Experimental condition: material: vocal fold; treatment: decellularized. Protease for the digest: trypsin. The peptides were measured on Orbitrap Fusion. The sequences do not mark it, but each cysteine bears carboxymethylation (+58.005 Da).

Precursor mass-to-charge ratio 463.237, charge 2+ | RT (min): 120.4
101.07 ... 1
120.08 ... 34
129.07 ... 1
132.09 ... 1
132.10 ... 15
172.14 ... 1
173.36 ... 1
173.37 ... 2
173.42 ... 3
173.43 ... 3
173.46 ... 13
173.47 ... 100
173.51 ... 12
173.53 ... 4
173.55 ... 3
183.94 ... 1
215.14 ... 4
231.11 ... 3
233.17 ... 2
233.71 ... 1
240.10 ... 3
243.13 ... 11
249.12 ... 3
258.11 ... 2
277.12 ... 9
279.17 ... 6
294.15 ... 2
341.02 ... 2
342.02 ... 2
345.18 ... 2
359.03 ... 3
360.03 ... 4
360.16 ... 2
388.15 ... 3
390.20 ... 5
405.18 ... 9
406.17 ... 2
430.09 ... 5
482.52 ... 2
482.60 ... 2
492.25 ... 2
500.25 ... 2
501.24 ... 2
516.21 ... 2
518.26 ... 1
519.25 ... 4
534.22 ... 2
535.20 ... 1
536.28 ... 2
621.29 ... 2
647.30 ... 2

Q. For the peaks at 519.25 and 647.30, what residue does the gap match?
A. Gap of 128.05 observed, consistent with residue mass 128.06 for glutamine (Q).

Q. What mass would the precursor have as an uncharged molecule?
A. 924.459 Da, which is the difference m/z − 1.00728 multiplied by 2.

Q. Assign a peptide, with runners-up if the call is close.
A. IEFEQFL 0.95

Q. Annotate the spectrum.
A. 101.07 = imm. Q, 120.08 = imm. F, 132.10 = y(1), 215.14 = a(2), 243.13 = b(2), 279.17 = y(2), 390.20 = b(3), 405.18 = internal FEQ, 501.24 = b(4)-H2O, 518.26 = y(4)-H2O, 519.25 = b(4), 536.28 = y(4), 647.30 = b(5)

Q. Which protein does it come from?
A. Myosin light chain 1/3, skeletal muscle isoform (A0A8D2BMX3), residues 230 to 236 (shared; other genes: 24).